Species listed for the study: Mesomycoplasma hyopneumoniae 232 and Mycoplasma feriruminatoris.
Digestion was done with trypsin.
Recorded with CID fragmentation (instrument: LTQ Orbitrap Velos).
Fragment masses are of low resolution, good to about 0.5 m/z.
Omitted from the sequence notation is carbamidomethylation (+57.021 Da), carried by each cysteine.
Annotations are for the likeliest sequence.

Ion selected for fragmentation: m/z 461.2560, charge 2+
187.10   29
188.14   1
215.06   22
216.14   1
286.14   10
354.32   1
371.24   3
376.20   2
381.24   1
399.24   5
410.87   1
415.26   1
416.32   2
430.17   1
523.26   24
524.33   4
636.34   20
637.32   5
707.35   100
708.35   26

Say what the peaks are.
376.20 (y3+); 523.26 (y4+); 636.34 (y5+); 707.35 (y6+); 215.06 (b2+); 286.14 (b3+); 399.24 (b4+); 381.24 (b4-H2O+); 187.10 (a2+); 371.24 (a4+); 524.33 (y4+ isotope); 637.32 (y5+ isotope); 708.35 (y6+ isotope)

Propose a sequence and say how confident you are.
TLAIFNDK (confidence 0.99)